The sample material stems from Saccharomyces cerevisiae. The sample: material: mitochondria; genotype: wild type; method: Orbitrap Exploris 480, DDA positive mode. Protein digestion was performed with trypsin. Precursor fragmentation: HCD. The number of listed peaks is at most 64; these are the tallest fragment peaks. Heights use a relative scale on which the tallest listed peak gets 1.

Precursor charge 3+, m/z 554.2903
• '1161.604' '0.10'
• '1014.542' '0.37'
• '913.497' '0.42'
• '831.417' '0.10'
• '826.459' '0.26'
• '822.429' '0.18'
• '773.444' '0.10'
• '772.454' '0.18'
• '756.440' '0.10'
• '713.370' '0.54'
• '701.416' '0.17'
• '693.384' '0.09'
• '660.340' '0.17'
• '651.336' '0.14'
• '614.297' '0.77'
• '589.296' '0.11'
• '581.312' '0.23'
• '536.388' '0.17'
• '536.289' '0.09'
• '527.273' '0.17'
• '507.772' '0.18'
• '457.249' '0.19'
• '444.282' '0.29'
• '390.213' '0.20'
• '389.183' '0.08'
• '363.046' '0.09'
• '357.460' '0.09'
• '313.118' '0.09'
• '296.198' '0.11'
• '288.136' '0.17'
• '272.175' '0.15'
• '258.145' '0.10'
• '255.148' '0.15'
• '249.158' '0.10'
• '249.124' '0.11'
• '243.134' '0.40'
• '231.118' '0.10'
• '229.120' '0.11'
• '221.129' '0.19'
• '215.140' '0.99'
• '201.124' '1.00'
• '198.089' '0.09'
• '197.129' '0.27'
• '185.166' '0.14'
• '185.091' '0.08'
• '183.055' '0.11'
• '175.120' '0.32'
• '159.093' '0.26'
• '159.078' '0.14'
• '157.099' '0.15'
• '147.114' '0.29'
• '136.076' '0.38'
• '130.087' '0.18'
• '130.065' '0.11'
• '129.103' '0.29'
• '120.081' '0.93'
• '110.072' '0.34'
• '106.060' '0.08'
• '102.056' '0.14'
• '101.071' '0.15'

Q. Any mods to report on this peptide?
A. None.

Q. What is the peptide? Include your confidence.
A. ELVGTFTSLVSHSQR
Posterior probability: 90%

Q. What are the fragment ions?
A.
Imm-Q 101.07
a1 102.06
Imm-H 110.07
Imm-F 120.08
int. VG-CO 129.10
int. VG 157.10
int. GT 159.08
y1 175.12
int. SL 201.12
a2 215.14
int. TF-CO 221.13
b2 243.13
int. TF 249.12
int. VGT 258.15
y3 390.21
y8++ 457.25
y9++ 507.77
y4 527.27
y10++ 581.31
y5 614.30
y12-H2O++ 651.34
y12++ 660.34
y6 713.37
y7 826.46
y8 913.50
y9 1014.54
y10 1161.60

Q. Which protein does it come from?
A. Required for respiratory growth protein 7, mitochondrial (RRG7, Q08774), residues 140 to 154.

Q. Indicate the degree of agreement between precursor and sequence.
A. m/z (calc) = 554.2933; error = -5.4 ppm.